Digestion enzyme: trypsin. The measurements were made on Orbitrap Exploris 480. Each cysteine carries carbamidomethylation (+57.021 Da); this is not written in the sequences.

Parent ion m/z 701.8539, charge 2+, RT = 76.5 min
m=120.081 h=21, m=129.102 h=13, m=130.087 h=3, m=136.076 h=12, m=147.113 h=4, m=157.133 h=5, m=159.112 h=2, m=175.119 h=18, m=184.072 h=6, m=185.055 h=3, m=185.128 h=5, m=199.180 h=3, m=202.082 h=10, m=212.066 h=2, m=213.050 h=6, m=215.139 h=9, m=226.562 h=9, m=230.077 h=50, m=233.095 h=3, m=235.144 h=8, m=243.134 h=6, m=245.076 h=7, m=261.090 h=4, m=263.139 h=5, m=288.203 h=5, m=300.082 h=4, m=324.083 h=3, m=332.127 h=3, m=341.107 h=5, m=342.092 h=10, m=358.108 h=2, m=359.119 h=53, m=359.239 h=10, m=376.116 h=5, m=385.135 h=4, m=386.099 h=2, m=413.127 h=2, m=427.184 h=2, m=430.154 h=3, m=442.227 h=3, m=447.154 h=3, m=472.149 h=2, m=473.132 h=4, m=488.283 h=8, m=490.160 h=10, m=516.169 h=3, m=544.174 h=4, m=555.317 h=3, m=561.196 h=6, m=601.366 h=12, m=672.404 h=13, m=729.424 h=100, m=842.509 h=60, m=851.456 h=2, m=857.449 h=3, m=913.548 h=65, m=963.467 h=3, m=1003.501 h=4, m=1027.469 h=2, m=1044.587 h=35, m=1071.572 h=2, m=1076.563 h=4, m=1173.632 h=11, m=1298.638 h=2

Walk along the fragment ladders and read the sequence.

Precursor m/z 701.8539, charge 2+, neutral mass 1401.693 Da.

From a start of water plus a proton (19.018), the y ions read from the C-terminal end:
y1 175.119: +156.101 = R
y2 288.203: +113.084 = L/I
y3 359.239: +71.036 = A
y4 488.283: +129.044 = E
y5 601.366: +113.083 = L/I
y6 672.404: +71.038 = A
y7 729.424: +57.020 = G
y8 842.509: +113.085 = L/I
y9 913.548: +71.039 = A
y10 1044.587: +131.039 = M
y11 1173.632: +129.045 = E
What is left from the last y ion to MH+: 229.07 = a gap that could be D + N

Starting from a proton (1.007), the b series reads from the N-terminus:
b2 230.077: +229.070 = a gap that could be D + N
b3 359.119: +129.042 = E
b4 490.160: +131.041 = M
b5 561.196: +71.036 = A

What the steps support is <gap 229.070>EMALGALEALR; they leave the rest open. L stands for leucine or isoleucine, which have the same mass.

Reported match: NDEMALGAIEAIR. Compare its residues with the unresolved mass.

229.070 = ND (calculated 229.070)
Total: 1401.692 Da calculated, 1401.693 Da from the precursor.

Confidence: 0.99
Labelled peaks:
  157.133 AL-CO internal
  175.119 y(1)
  185.128 AL internal
  202.082 a(2)
  212.066 b(2)-H2O
  213.050 b(2)-NH3
  215.139 IE-CO internal
  230.077 b(2)
  233.095 EM-CO internal
  243.134 IE internal
  245.076 DE internal
  261.090 EM internal
  288.203 y(2)
  332.127 EMA internal
  341.107 b(3)-H2O
  342.092 b(3)-NH3
  358.108 DEM-H2O internal
  359.119 b(3)
  359.239 y(3)
  376.116 DEM internal
  447.154 DEMA internal
  472.149 b(4)-H2O
  473.132 b(4)-NH3
  488.283 y(4)
  490.160 b(4)
  544.174 b(5)-NH3
  561.196 b(5)
  601.366 y(5)
  672.404 y(6)
  729.424 y(7)
  842.509 y(8)
  913.548 y(9)
  1044.587 y(10)
  1173.632 y(11)